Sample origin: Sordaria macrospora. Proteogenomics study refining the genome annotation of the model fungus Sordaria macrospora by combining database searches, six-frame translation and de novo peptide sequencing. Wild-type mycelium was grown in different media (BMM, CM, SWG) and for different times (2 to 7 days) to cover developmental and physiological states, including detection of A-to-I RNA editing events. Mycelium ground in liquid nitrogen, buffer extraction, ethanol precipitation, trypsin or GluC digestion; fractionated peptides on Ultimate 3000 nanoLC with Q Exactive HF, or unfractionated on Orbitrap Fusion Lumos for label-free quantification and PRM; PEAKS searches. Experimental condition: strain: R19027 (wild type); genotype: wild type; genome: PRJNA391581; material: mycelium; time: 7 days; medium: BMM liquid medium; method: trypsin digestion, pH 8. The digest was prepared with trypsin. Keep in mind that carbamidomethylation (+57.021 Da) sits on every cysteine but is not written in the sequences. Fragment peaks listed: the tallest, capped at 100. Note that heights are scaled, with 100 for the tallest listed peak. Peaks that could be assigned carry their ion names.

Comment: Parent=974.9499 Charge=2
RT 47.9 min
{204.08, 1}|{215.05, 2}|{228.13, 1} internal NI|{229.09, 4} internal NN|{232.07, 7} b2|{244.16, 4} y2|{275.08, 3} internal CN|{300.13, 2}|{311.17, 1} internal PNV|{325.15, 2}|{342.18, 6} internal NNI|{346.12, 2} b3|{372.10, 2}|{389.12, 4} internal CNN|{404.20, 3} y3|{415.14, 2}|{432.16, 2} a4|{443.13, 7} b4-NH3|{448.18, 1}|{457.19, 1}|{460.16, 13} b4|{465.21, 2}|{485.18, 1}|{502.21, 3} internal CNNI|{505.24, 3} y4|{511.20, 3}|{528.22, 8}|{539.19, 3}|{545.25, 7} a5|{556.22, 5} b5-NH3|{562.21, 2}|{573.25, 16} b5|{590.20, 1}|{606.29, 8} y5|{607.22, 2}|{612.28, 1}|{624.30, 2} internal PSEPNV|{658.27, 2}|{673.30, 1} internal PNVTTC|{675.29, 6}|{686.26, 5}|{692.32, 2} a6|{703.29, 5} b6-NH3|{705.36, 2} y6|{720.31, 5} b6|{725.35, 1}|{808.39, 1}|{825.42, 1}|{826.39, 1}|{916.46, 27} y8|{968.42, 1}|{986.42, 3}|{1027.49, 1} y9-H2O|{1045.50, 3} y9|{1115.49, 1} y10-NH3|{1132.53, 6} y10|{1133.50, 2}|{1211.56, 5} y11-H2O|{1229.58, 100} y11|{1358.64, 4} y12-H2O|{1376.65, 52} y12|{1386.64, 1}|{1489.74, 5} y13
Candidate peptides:
1. ACNNIFPSEPNVTTCPK (99%)
Modifications: only the fixed ones
Elemental formula: C82H129N23O28S2
Explained intensity: 84%
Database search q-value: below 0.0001
From protein: Uncharacterized protein (SMACR_01839, A0A8S9A0M4)
Taxon: Sordaria macrospora
Observed mass: 1947.885 Da
Residues whose order the peaks leave open: A1-C2, P10-N11, P16-K17